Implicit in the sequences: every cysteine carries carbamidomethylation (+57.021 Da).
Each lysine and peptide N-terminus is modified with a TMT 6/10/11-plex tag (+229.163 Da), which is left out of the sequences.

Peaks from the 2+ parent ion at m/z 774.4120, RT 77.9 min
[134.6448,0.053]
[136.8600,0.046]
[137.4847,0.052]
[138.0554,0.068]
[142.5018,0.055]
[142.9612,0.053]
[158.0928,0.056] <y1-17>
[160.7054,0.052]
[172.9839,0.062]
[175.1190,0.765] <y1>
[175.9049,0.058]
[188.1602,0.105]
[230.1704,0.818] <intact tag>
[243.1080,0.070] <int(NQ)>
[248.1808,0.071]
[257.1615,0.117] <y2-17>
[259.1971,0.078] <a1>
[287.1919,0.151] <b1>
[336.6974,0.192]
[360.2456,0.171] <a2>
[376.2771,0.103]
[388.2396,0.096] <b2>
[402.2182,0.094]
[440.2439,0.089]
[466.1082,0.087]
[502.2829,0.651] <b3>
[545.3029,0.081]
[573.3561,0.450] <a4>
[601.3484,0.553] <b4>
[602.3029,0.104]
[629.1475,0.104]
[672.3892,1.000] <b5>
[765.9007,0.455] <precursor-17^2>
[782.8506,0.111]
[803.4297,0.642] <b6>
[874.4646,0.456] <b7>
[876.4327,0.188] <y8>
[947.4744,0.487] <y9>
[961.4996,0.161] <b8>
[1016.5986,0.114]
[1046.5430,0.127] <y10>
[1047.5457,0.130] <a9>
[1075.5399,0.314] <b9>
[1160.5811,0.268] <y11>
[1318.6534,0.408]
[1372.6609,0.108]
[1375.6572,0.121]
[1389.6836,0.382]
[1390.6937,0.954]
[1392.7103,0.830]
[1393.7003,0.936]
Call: GTNVAMASNQAVR
How sure: 0.99
Other contenders: none in contention
Formula: C60[13C]4H111N20[15N]O21S
Calculated mass: 1546.8089 Da
Explained intensity: 60%
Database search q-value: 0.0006
From protein: E3 SUMO-protein ligase RanBP2 (RANBP2, P49792)
Specificity: one end was not made by the enzyme
Stretches of unproven order: Q10-V12

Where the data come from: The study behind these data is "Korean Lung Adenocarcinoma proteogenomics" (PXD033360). Origin (species): Homo sapiens. The peptides result from digestion with trypsin. Setup: Q Exactive, HCD.